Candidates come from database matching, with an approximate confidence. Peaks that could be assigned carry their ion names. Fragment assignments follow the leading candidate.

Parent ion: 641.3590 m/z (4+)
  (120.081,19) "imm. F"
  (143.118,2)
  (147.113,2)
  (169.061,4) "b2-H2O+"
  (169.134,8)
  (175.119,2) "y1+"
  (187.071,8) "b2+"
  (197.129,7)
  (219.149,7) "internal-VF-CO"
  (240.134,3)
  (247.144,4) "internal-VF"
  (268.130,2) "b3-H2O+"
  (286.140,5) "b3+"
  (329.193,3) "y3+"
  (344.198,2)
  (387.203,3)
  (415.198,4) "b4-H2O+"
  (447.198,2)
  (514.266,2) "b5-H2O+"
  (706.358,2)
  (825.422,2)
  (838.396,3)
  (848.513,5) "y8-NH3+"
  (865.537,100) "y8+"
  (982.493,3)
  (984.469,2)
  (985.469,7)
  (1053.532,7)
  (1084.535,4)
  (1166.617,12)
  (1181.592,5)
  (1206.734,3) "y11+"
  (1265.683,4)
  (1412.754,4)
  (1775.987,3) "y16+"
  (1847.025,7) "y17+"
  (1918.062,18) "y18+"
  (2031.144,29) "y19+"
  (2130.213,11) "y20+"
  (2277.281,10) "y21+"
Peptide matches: {"EGVFVLAASNRPDIIDPAVLRPGR": "probable, 90%"}
Modifications: none
Calculated monoisotopic mass: 2561.4078 Da
Precursor mass error: -0.4 ppm
Backbone bonds with an ion: 11 of 23
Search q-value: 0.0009
Precursor neutral mass: 2561.407 Da
Order not fixed by the main ion series: E1-G2, S9-D13, I14-D16, P17-R21, P22-G23

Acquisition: The study covers Spodoptera frugiperda and Trichoplusia ni. Recorded for this sample: strain: Sf21; material: cells; extract: tryptic peptides, high pH reversed-phase prefractionated; method: MaxQuant Andromeda peak list, HCD FTMS. Proteins were cut into peptides with trypsin. Charge deconvolution was applied to those fragments whose charge was readable.